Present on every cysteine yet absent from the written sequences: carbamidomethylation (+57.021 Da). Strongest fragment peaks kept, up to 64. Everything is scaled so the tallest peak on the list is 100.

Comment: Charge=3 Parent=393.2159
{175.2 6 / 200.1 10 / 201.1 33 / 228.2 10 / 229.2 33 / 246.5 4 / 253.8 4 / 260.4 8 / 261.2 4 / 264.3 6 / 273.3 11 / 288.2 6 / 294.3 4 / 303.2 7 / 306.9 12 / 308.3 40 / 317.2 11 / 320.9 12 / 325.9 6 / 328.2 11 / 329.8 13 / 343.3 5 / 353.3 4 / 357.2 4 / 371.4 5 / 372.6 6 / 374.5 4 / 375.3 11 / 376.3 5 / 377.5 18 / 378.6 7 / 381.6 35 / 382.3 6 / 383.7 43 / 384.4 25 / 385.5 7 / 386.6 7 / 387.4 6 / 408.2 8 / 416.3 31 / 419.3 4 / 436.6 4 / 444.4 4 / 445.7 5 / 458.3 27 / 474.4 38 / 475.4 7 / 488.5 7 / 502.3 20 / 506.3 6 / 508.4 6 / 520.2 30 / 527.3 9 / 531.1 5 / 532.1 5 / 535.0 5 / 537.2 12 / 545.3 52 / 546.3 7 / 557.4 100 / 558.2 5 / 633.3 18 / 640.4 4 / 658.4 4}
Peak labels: 175.2 (y1 +R), 288.2 (y2 +L), 416.3 (y3 +Q), 545.3 (y4 +E), 273.3 (y4²⁺), 658.4 (y5 +L), 329.8 (y5²⁺), 419.3 (b3 +RDF), 520.2 (b4 +T), 633.3 (b5 +L), 317.2 (b5²⁺), 381.6 (b6²⁺ +E), 320.9 (y5-H2O²⁺), 308.3 (b5-H2O²⁺), 546.3 (y4 isotope)
Best match: RDFTLEQLR, very strong
Calculated mass: 1176.6251 Da
Matched intensity: 32%
Bond coverage: 6 of 8
Precursor neutral mass: 1176.626 Da

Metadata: The sample material stems from Magallana gigas. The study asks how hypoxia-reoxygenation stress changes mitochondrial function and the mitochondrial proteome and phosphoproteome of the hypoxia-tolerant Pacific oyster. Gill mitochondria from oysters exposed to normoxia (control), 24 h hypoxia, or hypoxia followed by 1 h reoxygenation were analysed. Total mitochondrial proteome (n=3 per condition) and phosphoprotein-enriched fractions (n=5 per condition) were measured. Sample details: material: gill mitochondria; extract: phosphoprotein-enriched mitochondrial proteins. The proteins underwent trypsin digestion. Low-resolution MS/MS; allow 0.5 m/z on fragment masses.